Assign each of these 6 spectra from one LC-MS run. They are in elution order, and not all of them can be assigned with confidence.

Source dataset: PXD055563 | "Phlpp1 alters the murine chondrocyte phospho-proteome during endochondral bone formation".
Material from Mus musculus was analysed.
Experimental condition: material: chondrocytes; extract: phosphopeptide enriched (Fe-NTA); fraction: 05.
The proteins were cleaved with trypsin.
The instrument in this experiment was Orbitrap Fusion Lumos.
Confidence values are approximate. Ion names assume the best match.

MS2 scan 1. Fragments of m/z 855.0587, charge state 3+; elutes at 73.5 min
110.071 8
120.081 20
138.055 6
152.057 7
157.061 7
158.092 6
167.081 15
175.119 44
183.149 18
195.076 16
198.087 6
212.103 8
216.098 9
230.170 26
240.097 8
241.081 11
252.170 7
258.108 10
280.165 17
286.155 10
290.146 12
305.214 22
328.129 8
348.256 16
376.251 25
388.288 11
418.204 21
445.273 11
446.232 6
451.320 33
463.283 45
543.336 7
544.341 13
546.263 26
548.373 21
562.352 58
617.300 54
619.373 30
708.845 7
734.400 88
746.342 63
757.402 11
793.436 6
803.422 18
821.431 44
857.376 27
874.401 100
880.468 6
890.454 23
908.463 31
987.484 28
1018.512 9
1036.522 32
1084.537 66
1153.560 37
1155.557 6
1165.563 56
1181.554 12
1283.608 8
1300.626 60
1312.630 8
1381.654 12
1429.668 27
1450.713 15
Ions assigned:
y1+	175.119
y2+	290.146
y3+	418.204
y4+	546.263
y5+	617.300
y6+	746.342
y7+	874.401
y8+	987.484
y9+	1084.537
b1+	376.251
b2+	463.283
b3+	562.352
b4+	619.373
b5+	734.400
b6+	821.431
b7+	908.463
b8+	1036.522
b9+	1165.563
b10+	1312.630
y1-NH3+	158.092
y7-NH3+	857.376
y10-H3PO4+	1153.560
y11-H3PO4+	1300.626
y12-H3PO4+	1429.668
b2-H2O+	445.273
b3-H2O+	544.341
b6-H2O+	803.422
b7-H2O+	890.454
b8-H2O+	1018.512
b11-H3PO4+	1381.654
a1+	348.256
a6+	793.436
a7+	880.468
internal SQ-H2O	198.087
internal SQ	216.098
internal QE-H2O	240.097
internal QE	258.108
imm(F)	120.081
cleaved tag	305.214
Leading candidate: (tmtpro)-ASVGDSSQEFS(ph)PIQEAQQDR, almost certain

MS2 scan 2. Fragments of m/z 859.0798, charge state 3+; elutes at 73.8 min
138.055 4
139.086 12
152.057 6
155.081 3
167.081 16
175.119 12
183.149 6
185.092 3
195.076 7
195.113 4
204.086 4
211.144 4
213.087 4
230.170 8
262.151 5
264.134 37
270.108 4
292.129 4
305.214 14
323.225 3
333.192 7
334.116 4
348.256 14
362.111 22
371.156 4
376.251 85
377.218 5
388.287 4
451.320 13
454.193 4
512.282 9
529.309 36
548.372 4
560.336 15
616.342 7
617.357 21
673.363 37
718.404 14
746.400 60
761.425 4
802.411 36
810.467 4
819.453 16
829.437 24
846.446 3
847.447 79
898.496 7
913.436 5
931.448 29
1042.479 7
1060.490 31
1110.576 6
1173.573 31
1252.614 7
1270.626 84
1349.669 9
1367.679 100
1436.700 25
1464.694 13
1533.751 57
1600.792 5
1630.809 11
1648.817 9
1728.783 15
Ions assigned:
y1+	175.119
y2+	262.151
y5+	529.309
y6+	616.342
y7+	673.363
y8+	802.411
y9+	931.448
y10+	1060.490
y11+	1173.573
y12+	1270.626
y13+	1367.679
y16+	1728.783
b1+	376.251
b3+	560.336
b4+	617.357
b5+	746.400
b6+	847.447
y5-NH3+	512.282
y9-H2O+	913.436
y10-H2O+	1042.479
y12-H2O+	1252.614
y13-H2O+	1349.669
y14-H3PO4+	1436.700
y15-H3PO4+	1533.751
y16-H3PO4+	1630.809
b6-H2O+	829.437
b9-H3PO4+	1110.576
a1+	348.256
a5+	718.404
a6+	819.453
internal PG	155.081
internal PS-H2O	167.081
internal PL-CO	183.149
internal PS	185.092
internal PP	195.113
internal PL	211.144
internal PPS(ph)	362.111
internal PSGE	371.156
cleaved tag	305.214
Leading candidate: (tmtpro)-APSGETPPS(ph)PPLEEEGSPGLSR, almost certain

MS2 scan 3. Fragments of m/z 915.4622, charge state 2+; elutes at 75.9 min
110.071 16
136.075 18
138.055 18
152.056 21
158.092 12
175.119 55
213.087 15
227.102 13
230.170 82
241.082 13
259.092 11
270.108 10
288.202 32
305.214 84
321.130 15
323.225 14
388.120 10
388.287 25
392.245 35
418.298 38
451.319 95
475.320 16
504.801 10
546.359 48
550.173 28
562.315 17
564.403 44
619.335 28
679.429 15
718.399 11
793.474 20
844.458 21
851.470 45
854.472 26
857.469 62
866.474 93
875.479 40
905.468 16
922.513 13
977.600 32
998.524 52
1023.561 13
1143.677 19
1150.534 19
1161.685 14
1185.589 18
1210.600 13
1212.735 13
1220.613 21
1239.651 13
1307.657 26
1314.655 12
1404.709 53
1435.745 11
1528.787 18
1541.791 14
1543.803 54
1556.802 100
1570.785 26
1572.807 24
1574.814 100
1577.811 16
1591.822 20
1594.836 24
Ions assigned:
y1+	451.319
y2+	564.403
y3+	679.429
y4+	793.474
y5+	922.513
y6+	1023.561
b1+	392.245
y8-H3PO4+	1239.651
b3-H3PO4+	562.315
precursor-H3PO4++	866.474
cleaved tag	305.214
Leading candidate: (tmtpro)-STS(ph)FTENDLK(tmtpro), highly likely; else (tmtpro)-ST(ph)SFTENDLK(tmtpro), less likely

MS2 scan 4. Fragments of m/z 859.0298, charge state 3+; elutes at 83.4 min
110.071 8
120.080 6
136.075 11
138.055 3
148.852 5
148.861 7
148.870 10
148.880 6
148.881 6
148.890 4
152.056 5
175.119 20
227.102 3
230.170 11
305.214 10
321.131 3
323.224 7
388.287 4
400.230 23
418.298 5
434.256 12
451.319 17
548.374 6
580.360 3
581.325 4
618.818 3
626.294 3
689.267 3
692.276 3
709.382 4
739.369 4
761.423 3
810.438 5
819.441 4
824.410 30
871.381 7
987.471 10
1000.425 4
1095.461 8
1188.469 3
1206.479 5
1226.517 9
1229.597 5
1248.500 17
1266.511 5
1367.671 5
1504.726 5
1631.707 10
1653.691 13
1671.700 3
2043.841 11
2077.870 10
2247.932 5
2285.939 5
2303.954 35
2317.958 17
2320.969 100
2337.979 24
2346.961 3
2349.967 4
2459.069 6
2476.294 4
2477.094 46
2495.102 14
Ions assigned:
y1+	175.119
y3+	400.230
b4+	824.410
y14-H3PO4+	1653.691
b15-H3PO4+	2077.870
imm(F)	120.080
imm(Y)	136.075
cleaved tag	305.214
Leading candidate: (tmtpro)-DFQEY(ph)VEPGEDFPAS(ph)PQR, about even

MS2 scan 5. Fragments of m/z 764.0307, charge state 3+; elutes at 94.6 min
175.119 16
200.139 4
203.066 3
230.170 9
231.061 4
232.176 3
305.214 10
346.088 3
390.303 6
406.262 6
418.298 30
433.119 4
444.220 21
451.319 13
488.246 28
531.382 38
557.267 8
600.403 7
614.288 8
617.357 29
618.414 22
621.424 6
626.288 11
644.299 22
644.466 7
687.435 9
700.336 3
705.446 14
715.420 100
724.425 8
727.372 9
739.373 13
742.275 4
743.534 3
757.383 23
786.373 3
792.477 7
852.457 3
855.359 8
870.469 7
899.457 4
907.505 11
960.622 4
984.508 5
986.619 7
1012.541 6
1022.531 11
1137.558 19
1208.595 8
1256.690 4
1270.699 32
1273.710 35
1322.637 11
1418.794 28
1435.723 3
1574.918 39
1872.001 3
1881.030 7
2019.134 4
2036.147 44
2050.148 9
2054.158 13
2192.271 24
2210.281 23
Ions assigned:
y1+	175.119
y4+	488.246
y6+	742.275
y7+	855.359
b1+	418.298
b2+	531.382
b3+	618.414
b4+	705.446
b5+	792.477
b6+	907.505
b7+	1022.531
b8+	1137.558
b9+	1208.595
b10+	1322.637
b11+	1435.723
y5-H3PO4+	557.267
y6-H3PO4+	644.299
y7-H3PO4+	757.383
y8-H3PO4+	870.469
y9-H3PO4+	984.508
b3-H2O+	600.403
b4-H2O+	687.435
a1+	390.303
internal DDD	346.088
internal SDDD	433.119
cleaved tag	305.214
Leading candidate: (tmtpro)-LLSSSDDDANILSS(ph)PTDR, highly likely

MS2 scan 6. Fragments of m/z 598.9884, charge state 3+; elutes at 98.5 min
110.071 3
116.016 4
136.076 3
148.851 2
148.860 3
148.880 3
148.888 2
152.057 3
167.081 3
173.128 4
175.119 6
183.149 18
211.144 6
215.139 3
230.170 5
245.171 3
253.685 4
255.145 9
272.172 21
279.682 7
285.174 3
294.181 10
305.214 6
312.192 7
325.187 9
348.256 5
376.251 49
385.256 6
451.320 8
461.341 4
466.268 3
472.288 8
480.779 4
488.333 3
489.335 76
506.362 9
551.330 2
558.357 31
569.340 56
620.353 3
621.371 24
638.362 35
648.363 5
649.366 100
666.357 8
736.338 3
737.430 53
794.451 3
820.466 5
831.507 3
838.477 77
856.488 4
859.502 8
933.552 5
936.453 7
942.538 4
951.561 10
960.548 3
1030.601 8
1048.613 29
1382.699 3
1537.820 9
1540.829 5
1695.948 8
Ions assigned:
y1+	175.119
y2+	272.172
y3+	385.256
y4+	472.288
y5+	569.340
y5++	285.174
y6+	736.338
y8+	936.453
b1+	376.251
b2+	489.335
b3+	649.366
b5+	859.502
b6+	960.548
y2-NH3+	255.145
y5-H2O+	551.330
y6-H3PO4+	638.362
y7-H3PO4+	737.430
y8-H3PO4+	838.477
y9-H3PO4+	951.561
y10-H3PO4+	1048.613
b6-H2O+	942.538
a1+	348.256
a2+	461.341
a3+	621.371
a5+	831.507
internal PL-CO	183.149
internal PL	211.144
internal LT	215.139
internal PLT-H2O	294.181
internal PLT	312.192
cleaved tag	305.214
Leading candidate: (tmtpro)-ALC(cam)PLTVS(ph)PSLPR, almost certain